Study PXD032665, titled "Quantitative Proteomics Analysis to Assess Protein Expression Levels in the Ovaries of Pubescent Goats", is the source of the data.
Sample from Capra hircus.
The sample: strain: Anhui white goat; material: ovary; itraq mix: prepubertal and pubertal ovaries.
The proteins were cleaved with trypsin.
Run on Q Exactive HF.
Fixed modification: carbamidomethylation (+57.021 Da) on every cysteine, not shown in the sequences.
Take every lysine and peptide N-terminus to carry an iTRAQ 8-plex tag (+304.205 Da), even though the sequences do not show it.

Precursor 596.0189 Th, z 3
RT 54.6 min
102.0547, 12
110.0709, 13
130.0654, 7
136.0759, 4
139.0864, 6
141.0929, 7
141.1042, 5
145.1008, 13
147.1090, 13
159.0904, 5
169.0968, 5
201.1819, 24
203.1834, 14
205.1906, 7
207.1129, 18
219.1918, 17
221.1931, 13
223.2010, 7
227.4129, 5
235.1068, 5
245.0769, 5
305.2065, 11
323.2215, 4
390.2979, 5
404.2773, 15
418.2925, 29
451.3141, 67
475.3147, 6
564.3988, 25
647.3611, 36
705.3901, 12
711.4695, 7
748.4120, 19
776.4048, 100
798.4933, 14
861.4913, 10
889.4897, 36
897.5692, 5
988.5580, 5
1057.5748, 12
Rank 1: LGGN[Deamidated]EIVSFLK
Conf.: 98%
Lower-ranked matches: n/a
Chemical formula: C68[13C]14H136N18[15N]2O23
Theoretical neutral mass: 1785.0498 Da
Intensity explained: 67%
Observed mass: 1785.035 Da
Matched peaks:
776.4048  b5+
451.3141  y1+
889.4897  b6+
647.3611  b4+
418.2925  b1+
564.3988  y2+
748.4120  a5+
207.1129  int SF-CO
798.4933  y4+
1057.5748  b8-H2O+
102.0547  Imm-E
861.4913  a6+
711.4695  y3+
475.3147  b2+
245.0769  int N[Deamidated]E
988.5580  b7+
897.5692  y5+
390.2979  a1+
235.1068  int SF